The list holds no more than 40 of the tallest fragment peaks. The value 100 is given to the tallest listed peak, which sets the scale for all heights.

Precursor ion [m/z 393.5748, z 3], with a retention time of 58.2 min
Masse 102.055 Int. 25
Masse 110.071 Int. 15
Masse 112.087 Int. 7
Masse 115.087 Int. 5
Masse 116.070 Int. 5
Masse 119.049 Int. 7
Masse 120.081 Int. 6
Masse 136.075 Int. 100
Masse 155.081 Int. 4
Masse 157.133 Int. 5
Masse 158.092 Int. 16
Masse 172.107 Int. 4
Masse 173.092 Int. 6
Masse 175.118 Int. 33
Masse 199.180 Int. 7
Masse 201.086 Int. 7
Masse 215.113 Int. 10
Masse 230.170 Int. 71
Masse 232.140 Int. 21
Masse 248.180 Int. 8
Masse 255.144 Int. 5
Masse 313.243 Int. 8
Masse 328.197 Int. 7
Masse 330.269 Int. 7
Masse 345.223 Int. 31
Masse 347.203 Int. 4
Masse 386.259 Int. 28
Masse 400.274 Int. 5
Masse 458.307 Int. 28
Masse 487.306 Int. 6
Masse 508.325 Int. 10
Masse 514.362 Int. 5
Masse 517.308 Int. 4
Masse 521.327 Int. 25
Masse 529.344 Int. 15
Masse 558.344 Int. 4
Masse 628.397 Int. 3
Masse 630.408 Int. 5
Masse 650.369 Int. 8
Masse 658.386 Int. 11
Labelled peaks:
112.09  R-NH3 immonium
136.08  Y immonium
158.09  y1-NH3
175.12  y1
215.11  y2-NH3
230.17  cleaved tag
232.14  y2
400.27  b2
487.31  b3
529.34  y5
650.37  b4
Potential peptides:
1. (tmt)-GLSYLLAGR	strong, 90%
2. (tmt)-GLSYLALGR	very weak, 5%
Modifications: a TMT 6/10/11-plex tag on the N-terminus | Theoretical neutral mass: 1177.7022 Da | Source protein: Peroxisomal membrane protein PEX16 (Pex16, Q91XC9) | Observed mass: 1177.703 Da | Order not shown by the fragments: G1-L2, L5-A7

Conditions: Source organism: Mus musculus. Sample conditions: material: primary lung fibroblasts; tmt channels: control, hypoosmotic, hyperosmotic, low temperature, high temperature (duplicates) mixed in one run. The digest was prepared with trypsin. Instrument used: Q Exactive. Fragmentation used: HCD.